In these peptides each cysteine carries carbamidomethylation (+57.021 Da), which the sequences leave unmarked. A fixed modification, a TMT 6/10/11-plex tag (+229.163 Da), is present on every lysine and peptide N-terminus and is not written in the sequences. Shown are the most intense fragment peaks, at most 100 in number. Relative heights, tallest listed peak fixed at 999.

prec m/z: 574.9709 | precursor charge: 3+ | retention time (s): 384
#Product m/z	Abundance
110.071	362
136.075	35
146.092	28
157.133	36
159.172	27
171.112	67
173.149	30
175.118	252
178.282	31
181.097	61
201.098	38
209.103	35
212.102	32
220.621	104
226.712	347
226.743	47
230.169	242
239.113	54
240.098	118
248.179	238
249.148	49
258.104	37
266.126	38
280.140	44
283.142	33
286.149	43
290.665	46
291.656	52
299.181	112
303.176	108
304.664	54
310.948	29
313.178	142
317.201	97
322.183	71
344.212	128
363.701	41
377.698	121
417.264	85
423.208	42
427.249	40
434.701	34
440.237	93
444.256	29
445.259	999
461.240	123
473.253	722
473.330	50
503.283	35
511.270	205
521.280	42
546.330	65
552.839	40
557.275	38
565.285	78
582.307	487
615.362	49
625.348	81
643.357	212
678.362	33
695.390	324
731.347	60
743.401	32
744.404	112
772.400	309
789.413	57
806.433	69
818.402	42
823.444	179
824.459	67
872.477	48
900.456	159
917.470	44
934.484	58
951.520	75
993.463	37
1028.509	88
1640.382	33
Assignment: SQPTEQQLAAHQR (confidence 99%)
Formula: C69[13C]4H120N23[15N]O24 | Theoretical neutral mass: 1721.9012 Da | Mass error: -6.0 ppm | Bond coverage: 11 of 12 | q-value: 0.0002 | Neutral mass: 1721.891 Da | Order not shown by the fragments: P3-T4
Peaks accounted for: 110.071 Imm-H, 175.118 y1, 209.103 internal-AH, 220.621 y3++, 230.169 intact tag, 240.098 internal-EQ-H2O, 258.104 internal-EQ, 266.126 internal-HQ, 280.140 internal-AAH, 283.142 y5-NH3++, 286.149 y2-NH3, 291.656 y5++, 303.176 y2, 317.201 b1, 417.264 a2, 423.208 y3-NH3, 427.249 b2-H2O, 440.237 y3, 445.259 b2, 511.270 y4, 565.285 y5-NH3, 582.307 y5, 615.362 a4, 625.348 b4-H2O, 643.357 b4, 678.362 y6-NH3, 695.390 y6, 744.404 a5, 772.400 b5, 823.444 y7, 824.459 y7 M+1, 900.456 b6, 934.484 y8-NH3, 1028.509 b7

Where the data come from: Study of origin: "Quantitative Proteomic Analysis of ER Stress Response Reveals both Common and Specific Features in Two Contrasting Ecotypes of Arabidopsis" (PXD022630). The sample under study is from Arabidopsis thaliana. Sample conditions: material: whole seedlings. Cleavage enzyme: trypsin. The instrument was Q Exactive, and the fragmentation method was HCD.